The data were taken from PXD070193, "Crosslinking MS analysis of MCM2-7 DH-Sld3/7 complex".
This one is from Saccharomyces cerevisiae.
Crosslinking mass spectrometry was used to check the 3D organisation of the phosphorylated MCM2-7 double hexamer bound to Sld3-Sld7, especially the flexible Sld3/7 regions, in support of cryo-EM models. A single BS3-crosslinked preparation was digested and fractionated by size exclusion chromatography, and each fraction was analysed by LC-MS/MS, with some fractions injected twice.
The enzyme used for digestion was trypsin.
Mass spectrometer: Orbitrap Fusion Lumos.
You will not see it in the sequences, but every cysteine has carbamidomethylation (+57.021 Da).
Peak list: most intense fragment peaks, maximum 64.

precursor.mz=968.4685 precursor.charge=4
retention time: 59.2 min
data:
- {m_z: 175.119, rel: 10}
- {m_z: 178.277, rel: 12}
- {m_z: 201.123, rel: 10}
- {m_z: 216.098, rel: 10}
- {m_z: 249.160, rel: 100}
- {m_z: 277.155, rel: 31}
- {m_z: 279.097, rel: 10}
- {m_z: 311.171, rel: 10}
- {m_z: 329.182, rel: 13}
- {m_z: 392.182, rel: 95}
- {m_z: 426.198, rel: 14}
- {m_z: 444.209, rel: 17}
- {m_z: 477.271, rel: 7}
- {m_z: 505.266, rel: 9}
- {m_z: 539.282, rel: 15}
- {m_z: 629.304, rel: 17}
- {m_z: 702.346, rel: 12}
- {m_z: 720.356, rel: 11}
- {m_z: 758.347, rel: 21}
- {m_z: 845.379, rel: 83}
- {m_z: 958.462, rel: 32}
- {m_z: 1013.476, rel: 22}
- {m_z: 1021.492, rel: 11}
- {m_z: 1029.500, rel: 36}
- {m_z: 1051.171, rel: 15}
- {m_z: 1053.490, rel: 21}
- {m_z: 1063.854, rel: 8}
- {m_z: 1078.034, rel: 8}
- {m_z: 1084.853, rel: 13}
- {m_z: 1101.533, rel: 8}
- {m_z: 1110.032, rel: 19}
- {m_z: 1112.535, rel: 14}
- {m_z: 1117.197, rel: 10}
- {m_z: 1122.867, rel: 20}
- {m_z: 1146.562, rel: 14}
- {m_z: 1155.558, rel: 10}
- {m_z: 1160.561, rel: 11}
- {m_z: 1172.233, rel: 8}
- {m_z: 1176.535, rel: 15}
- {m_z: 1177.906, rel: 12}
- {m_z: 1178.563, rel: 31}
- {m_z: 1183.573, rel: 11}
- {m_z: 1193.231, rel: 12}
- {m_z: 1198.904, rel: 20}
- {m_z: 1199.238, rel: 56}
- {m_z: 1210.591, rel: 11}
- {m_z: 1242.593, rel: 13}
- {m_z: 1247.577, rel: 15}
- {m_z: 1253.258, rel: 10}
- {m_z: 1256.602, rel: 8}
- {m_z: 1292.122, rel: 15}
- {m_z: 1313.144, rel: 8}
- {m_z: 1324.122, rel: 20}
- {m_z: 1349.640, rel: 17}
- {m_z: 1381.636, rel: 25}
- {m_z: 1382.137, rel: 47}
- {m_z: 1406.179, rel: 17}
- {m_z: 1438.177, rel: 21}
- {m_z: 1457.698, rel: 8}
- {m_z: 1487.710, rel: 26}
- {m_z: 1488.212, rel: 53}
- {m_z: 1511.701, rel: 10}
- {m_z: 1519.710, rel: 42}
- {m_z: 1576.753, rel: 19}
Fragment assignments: y1 (175.119), y4 (629.304), y5 (758.347), y6 (845.379), y7 (958.462), y8 (1029.500), y9 (1176.535), y10 (1247.577), y18(2+) (1053.490), y19(2+) (1110.032), y20(2+) (1178.563), y21(2+) (1242.593), y22(2+) (1324.122), y23(2+) (1381.636), y24(2+) (1438.177), y25(2+) (1519.710), y25(3+) (1013.476), y26(3+) (1051.171), y27(3+) (1084.853), y28(3+) (1122.867), y29(3+) (1160.561), y30(3+) (1198.904), y31(3+) (1253.258), b2 (277.155), b3 (392.182), b4 (505.266), b6 (720.356), y9-64 (1112.535), y10-64 (1183.573), y18-64(2+) (1021.492), y19-64(2+) (1078.034), y20-64(2+) (1146.562), y21-64(2+) (1210.591), y22-64(2+) (1292.122), y23-64(2+) (1349.640), y24-64(2+) (1406.179), y25-64(2+) (1487.710), b6-18 (702.346), a2 (249.160), a4 (477.271), LS internal (201.123), NT internal (216.098), YD internal (279.097), LNT-18 internal (311.171), LNT internal (329.182), DLNT internal (444.209), y30(3+) iso1 (1199.238), y23(2+) iso1 (1382.137), y25-64(2+) iso1 (1488.212)
Potential peptides:
#1 IYDLNTIYIDYQHLSMRENGALAM(ox)AISEQYYR (confidence 99%)
Mods: oxidation on M24 | Molecular formula: C172H260N44O54S2 | Calculated monoisotopic mass: 3869.8393 Da | Precursor error: +1.4 ppm | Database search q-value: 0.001 | Source protein: DNA replication licensing factor MCM6 (MCM6, P53091) | Observed mass: 3869.845 Da | Residues the ladder does not order: S15-L22, Q29-Y31